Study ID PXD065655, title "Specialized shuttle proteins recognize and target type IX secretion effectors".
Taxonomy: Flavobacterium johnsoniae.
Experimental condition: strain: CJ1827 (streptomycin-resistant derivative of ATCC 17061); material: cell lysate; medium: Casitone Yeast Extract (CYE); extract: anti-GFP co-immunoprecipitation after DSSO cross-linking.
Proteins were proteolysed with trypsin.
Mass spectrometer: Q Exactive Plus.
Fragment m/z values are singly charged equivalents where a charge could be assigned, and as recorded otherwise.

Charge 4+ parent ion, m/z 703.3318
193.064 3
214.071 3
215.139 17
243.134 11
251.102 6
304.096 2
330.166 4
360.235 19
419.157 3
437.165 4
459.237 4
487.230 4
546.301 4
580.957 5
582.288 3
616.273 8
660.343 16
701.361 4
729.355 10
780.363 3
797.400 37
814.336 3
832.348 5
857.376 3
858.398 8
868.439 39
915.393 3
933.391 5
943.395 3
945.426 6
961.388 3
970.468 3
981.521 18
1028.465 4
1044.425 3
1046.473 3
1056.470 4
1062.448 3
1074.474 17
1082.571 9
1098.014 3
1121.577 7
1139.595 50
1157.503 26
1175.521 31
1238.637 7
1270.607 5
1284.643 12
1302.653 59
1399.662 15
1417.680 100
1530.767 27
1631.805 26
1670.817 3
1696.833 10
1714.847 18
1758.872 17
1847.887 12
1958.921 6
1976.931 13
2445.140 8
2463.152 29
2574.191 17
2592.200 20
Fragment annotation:
* 1417.680 = y13
* 1302.653 = y12
* 1139.595 = y11
* 868.439 = y8
* 797.400 = y7
* 1530.767 = y14
* 1631.805 = y15
* 360.235 = y3
* 981.521 = y9
* 215.139 = a2
* 660.343 = y6
* 1399.662 = y13-18
* 1976.931 = y18
* 1284.643 = y12-18
* 1847.887 = y17
* 243.134 = b2
* 1082.571 = y10
* 616.273 = b6
* 1121.577 = y11-18
* 1958.921 = y18-18
* 546.301 = y5
* 437.165 = int(DYGT)
* 330.166 = int(TID)
* 1098.014 = y20(2+)
Peptide matches:
* IEGAGM(cam)AFESETIDYGTIAHNADGKR, 0.60
Measured neutral mass: 2809.298 Da